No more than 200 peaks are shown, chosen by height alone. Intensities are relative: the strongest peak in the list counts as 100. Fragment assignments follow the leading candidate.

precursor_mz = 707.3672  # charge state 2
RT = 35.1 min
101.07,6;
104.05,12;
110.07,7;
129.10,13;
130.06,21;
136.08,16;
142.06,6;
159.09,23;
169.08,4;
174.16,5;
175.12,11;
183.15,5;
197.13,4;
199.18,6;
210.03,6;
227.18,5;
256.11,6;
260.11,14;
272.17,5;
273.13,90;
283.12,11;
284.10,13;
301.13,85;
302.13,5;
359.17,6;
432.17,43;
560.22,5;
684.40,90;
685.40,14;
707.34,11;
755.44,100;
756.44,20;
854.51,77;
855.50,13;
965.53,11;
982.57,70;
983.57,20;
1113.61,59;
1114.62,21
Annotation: imm(Q) = 101.07; imm(M) = 104.05; imm(W) = 159.09; y1 = 175.12; MQ internal = 260.11; y2 = 272.17; a2 = 273.13; b2-H2O = 283.12; b2-NH3 = 284.10; b2 = 301.13; b2 isotope = 302.13; MQV internal = 359.17; b3 = 432.17; b4 = 560.22; y6 = 684.40; y6 isotope = 685.40; y7 = 755.44; y7 isotope = 756.44; y8 = 854.51; y8 isotope = 855.50; y9-NH3 = 965.53; y9 = 982.57; y9 isotope = 983.57; y10 = 1113.61; y10 isotope = 1114.62
Suggested sequence: NWMQVAPLTTPR - near certain, 99%
Formula: C63H100N18O17S; Calculated monoisotopic mass: 1412.7235 Da; Mass error: -2.6 ppm; Intensity explained: 88%; Observed mass: 1412.720 Da; Stretches of unproven order: N1-W2, P7-T10

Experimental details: Origin (species): Toxoplasma gondii RH. The study sought to identify conoid-associated proteins in Toxoplasma gondii tachyzoites by proximity biotinylation (BioID). Three apical bait proteins (SAS6L, RNG2, MORN3) were fused to the biotin ligase BirA*, and streptavidin-enriched proteins were compared with those from the untagged parental line by label-free spectral counting. Sample details: strain: RH Δku80 TATi; material: tachyzoites; treatment: biotin; dose: 150 µM; time: 24 h; medium: ED1 medium in human foreskin fibroblasts; extract: streptavidin pulldown. Digestion enzyme: trypsin. The instrument was Q Exactive.